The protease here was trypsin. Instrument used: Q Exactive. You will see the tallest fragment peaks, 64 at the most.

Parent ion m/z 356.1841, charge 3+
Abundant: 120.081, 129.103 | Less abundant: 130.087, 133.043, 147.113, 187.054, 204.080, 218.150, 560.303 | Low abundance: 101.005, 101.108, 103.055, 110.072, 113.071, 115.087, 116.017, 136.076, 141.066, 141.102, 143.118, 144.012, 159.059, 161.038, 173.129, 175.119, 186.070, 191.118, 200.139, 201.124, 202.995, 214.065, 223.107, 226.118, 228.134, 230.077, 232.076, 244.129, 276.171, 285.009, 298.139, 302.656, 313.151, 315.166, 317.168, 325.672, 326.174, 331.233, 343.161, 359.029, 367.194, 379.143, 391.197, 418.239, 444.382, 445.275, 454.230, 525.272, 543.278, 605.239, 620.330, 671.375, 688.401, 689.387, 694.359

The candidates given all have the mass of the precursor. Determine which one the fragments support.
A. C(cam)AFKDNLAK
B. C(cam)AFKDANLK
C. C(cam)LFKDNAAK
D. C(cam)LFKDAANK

A
Matching b and y ions: 9 for A, 7 for B, 2 for C and 1 for D.

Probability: 99%
Annotation:
101.108: immonium K
120.081: immonium F
129.103: y1-H2O
130.087: y1-NH3
133.043: a1
147.113: y1
200.139: y2-H2O
201.124: y2-NH3
204.080: a2
214.065: b2-H2O
218.150: y2
228.134: NL internal
230.077: DN internal
232.076: b2
244.129: KD internal
276.171: FK internal
331.233: y3
343.161: DNL internal
379.143: b3
391.197: FKD internal
418.239: y7(2+)
445.275: y4
543.278: y5-NH3
560.303: y5
605.239: b5-NH3
671.375: y6-NH3
688.401: y6